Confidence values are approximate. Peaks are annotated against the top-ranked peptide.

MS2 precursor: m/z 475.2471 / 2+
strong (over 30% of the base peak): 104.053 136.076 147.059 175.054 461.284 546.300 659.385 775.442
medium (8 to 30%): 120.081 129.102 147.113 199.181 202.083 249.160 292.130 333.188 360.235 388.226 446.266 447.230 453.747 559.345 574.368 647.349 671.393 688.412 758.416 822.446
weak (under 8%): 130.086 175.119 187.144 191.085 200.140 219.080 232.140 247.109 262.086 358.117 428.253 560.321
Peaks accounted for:
147.113 y1
360.235 y3
461.284 y4
574.368 y5
688.412 y6
775.442 y7
388.226 y7++
175.054 b1
262.086 b2
129.102 y1-H2O
130.086 y1-NH3
758.416 y7-NH3
358.117 b3-H2O
147.059 a1
202.083 internal SN
104.053 imm. M
Leading candidate: (carb)-MSNLTGRK
Match probability: 90%
Modifications: carbamylation on the N-terminus; Chemical formula: C37H68N14O13S; Monoisotopic mass: 948.4811 Da; Precursor mass error: -1.5 ppm; Bonds covered: 6 of 7; Source protein: Pyruvate:ferredoxin oxidoreductase (pfo, Q183B6); Protein positions: 250-257; Organism: Clostridioides difficile; Precursor neutral mass: 948.480 Da

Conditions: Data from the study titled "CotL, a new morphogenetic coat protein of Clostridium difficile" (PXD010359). Sample organism: Clostridioides difficile 630. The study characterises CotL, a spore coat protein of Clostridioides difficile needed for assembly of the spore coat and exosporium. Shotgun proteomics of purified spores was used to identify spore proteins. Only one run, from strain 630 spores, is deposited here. Conditions of this sample: strain: 630; material: spores; extract: total spore proteins, urea 8 M. The protein sample was treated with trypsin for digestion. Fragmentation by HCD; spectra measured on Q Exactive HF.